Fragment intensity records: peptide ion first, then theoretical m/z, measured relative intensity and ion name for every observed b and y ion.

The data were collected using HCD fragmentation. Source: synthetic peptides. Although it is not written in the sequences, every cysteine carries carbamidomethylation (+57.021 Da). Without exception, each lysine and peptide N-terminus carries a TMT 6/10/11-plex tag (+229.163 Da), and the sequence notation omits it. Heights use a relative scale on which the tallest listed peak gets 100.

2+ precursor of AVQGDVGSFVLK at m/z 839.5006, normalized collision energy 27
301.2073 44 b1
376.2757 70 y1
400.2757 70 b2
489.3598 43 y2
528.3343 43 b3
585.3558 10 b4
588.4282 19 y3
689.4006 4 y11^2
700.3827 100 b5
735.4966 12 y4
799.4511 32 b6
822.5287 12 y5
856.4726 13 b7
879.5501 51 y6
943.5046 11 b8
978.6185 72 y7
1090.5730 15 b9
1093.6455 7 y8
1150.6670 29 y9
1189.6415 27 b10
1278.7255 28 y10
1302.7255 26 b11
1377.7939 17 y11

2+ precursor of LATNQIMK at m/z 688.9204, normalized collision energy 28
343.2543 100 b1
376.2757 100 y1
414.2914 50 b2
507.3162 50 y2
1034.5865 50 y7

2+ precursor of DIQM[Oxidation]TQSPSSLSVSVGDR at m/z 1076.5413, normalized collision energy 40
175.1190 46 y1
290.1459 2 y2
345.1971 100 b1
347.1674 8 y3
446.2358 8 y4
458.2812 38 b2
533.2678 12 y5
586.3398 43 b3
632.3362 6 y6
719.3682 8 y7
733.3752 3 b4
832.4523 7 y8
834.4229 4 b5
919.4843 8 y9
962.4814 2 b6
1006.5164 4 y10
1049.5134 4 b7
1103.5691 29 y11
1190.6012 16 y12
1318.6598 15 y13
1419.7074 12 y14

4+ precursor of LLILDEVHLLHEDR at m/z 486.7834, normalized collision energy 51
175.1190 31 y1
278.6273 2 y4^2
290.1459 15 y2
343.2543 100 b1
419.1885 6 y3
456.3383 67 b2
556.2474 10 y4
569.4224 12 b3
669.3315 14 y5
782.4155 12 y6
797.5334 3 b5
919.4744 4 y7
926.5760 1 b6

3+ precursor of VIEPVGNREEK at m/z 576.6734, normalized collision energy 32
329.2386 22 b1
376.2757 17 y1
395.7346 2 y4^2
442.3227 10 b2
452.7561 2 y5^2
481.2668 2 y6^2
505.3183 12 y2
530.8011 2 y7^2
547.8296 12 b8^2
571.3653 71 b3
579.3275 100 y8^2
612.3509 3 b9^2
634.3609 18 y3
643.8488 13 y9^2
668.4180 3 b4
676.8722 11 b10^2
700.3907 44 y10^2
767.4865 13 b5
824.5079 6 b6
938.5508 3 b7
1157.6476 2 y8

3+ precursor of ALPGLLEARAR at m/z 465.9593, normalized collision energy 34
175.1190 27 y1
201.6322 1 y3^2
237.1508 72 y4^2
246.1561 10 y2
301.2073 28 b1
301.6721 5 y5^2
358.2141 12 y6^2
402.2572 1 y3
414.2914 64 b2
414.7561 5 y7^2
443.2669 4 y8^2
473.2943 12 y4
491.7932 76 y9^2
511.3441 3 b3
548.3353 17 y10^2
568.3656 100 b4
575.8609 13 b9^2
602.3369 15 y5
611.3795 7 b10^2
681.4497 55 b5
715.4210 11 y6
794.5338 8 b6
828.5050 2 y7
885.5265 6 y8
923.5764 9 b7
982.5792 16 y9
994.6135 1 b8

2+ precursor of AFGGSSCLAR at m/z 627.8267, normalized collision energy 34
175.1190 100 y1
246.1561 9 y2
301.2073 84 b1
359.2401 7 y3
448.2757 33 b2
519.2708 4 y4
562.3187 12 b4
606.3028 8 y5
649.3507 23 b5
693.3348 4 y6
736.3827 25 b6
750.3563 7 y7
807.3777 39 y8
896.4134 44 b7
954.4462 46 y9
1009.4974 21 b8
1080.5345 24 b9

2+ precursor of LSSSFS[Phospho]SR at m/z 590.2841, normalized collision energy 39
175.1190 100 y1
262.1510 34 y2
343.2543 42 b1
430.2863 23 b2
517.3184 25 b3
604.3503 48 b4
751.4188 9 b5

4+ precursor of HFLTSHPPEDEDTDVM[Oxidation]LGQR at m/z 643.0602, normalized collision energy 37
175.1190 28 y1
257.6524 4 b2^2
303.1775 8 y2
310.6629 6 y5^2
314.1944 4 b3^2
360.1990 97 y3
364.7183 5 b4^2
367.2291 25 b1
464.2366 10 b10^3
473.2831 100 y4
476.7637 12 b6^2
514.2975 24 b2
525.2901 4 b7^2
545.5931 8 b12^3
579.2757 6 b13^3
620.3185 61 y5
638.3378 20 b9^2
695.8513 54 b10^2
719.3868 15 y6
728.4293 14 b4
760.3726 27 b11^2
815.4613 20 b5
817.8860 44 b12^2
834.4138 12 y7
868.4099 3 b13^2
925.9233 80 b14^2
952.5202 45 b6
975.4576 6 b15^2

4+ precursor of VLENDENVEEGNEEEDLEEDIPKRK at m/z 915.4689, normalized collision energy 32
329.2386 17 b1
329.5674 2 y4^3
367.2621 17 y5^3
376.2757 7 y1
405.6044 2 y6^3
442.3227 33 b2
448.6186 3 y7^3
493.8474 10 y4^2
529.3275 12 y9^3
532.3768 1 y2
550.3894 53 y5^2
567.6697 2 y10^3
571.3653 34 b3
607.9029 9 y6^2
610.6840 3 y11^3
653.6981 4 y12^3
672.4242 12 y7^2
685.4082 27 b4
696.7123 5 y13^3
734.7267 8 y14^3
736.9455 13 y8^2
753.7338 18 y15^3
793.4875 42 y9^2
796.7480 15 y16^3
800.4351 63 b5
839.7622 12 y17^3
851.0010 24 y10^2
872.7850 7 y18^3
910.7993 2 y19^3
929.4777 61 b6
980.0436 50 y12^2
986.6875 11 y4
1043.5206 100 b7
1099.7716 14 y5
1101.5863 24 y14^2
1130.0970 82 y15^2
1142.5891 27 b8
1194.6184 52 y16^2
1214.7985 3 y6
1259.1396 54 y17^2
1271.6317 14 b9
1308.6738 8 y18^2
1343.8411 2 y7
1365.6953 3 y19^2
1400.6743 6 b10
1457.6957 3 b11
1472.8837 1 y8

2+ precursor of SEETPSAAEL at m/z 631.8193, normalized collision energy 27
132.1019 8 y1
261.1445 22 y2
332.1816 10 y3
446.2448 2 b2
575.2874 17 b3
587.3035 13 y6
676.3351 100 b4
860.4199 33 b6
931.4570 68 b7
1002.4941 82 b8
1131.5367 15 b9